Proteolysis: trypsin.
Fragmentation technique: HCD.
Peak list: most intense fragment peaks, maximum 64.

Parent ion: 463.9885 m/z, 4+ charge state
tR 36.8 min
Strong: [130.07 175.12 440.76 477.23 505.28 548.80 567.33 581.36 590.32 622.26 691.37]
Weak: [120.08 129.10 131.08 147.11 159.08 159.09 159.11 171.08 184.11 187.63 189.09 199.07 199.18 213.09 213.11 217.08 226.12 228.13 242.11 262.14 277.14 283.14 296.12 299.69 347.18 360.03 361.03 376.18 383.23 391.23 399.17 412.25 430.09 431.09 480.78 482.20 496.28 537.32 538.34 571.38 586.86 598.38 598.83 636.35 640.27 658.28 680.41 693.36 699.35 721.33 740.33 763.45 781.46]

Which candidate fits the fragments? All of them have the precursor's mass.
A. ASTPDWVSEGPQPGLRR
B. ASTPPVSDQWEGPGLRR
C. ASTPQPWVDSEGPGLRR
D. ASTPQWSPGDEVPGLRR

A = ASTPDWVSEGPQPGLRR.

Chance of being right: 99%
What each peak is:
- a2, 131.08
- b2, 159.08
- imm. W, 159.09
- internal-ST-H2O, 171.08
- y1, 175.12
- internal-ST, 189.09
- internal-SE-H2O, 199.07
- internal-PD, 213.09
- internal-SE, 217.08
- internal-PQ, 226.12
- b3-H2O, 242.11
- internal-GPQ, 283.14
- y5^2, 299.69
- internal-PDW, 399.17
- y7^2, 412.25
- y8^2, 440.76
- y9-H2O^2, 496.28
- y9^2, 505.28
- y10^2, 548.80
- y5-NH3, 581.36
- y5, 598.38
- b6-H2O, 640.27
- b6, 658.28
- y12^2, 691.37